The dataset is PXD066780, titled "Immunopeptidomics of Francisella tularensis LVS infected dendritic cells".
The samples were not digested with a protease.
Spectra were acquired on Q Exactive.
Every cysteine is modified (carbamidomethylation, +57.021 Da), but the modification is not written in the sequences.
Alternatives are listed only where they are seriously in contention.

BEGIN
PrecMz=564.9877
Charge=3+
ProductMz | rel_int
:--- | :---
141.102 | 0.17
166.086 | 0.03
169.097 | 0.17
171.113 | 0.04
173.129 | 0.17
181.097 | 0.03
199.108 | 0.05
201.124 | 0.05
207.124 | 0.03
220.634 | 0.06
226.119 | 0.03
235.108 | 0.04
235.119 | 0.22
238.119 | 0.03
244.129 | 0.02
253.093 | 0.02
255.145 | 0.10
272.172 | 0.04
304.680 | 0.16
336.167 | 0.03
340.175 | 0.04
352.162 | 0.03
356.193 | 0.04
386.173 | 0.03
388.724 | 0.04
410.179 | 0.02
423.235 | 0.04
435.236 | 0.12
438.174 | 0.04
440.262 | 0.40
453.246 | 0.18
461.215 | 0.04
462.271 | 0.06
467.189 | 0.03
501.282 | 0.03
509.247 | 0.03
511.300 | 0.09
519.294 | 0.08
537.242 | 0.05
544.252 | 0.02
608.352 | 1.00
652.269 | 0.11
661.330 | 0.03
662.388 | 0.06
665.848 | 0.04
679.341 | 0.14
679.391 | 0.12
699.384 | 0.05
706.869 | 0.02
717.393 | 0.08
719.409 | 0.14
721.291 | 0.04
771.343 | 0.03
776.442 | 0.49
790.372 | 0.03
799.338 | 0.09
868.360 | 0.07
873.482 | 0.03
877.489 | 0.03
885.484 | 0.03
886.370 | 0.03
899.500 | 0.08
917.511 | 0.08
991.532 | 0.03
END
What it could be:
  TVKSFVGPTPAPAPAPR 0.99
Theoretical neutral mass: 1691.9359 Da | Mass error: +3.2 ppm | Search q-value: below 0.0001 | Protein match: Phosphatase and actin regulator 4 (Phactr4, Q501J7) | Measured neutral mass: 1691.941 Da | Residues the ladder does not order: T1-V2, K3-V6, P14-A15, P16-R17
Fragment ions:
ion	m/z
y2 +PR	272.172
y4 +PA	440.262
y4(2+)	220.634
y5 +A	511.300
y6 +P	608.352
y6(2+)	304.680
y7 +A	679.391
y8 +P	776.442
y8(2+)	388.724
y9 +T	877.489
b2 +TV	201.124
b6	662.388
b7 +G	719.409
b9 +PT	917.511
y2-NH3	255.145
y4-NH3	423.235
b9-H2O	899.500
a2	173.129
internal PA-CO	141.102
internal PA	169.097
internal PT-CO	171.113
internal PT-H2O	181.097
internal PT	199.108
internal SF	235.108
internal VKSF	462.271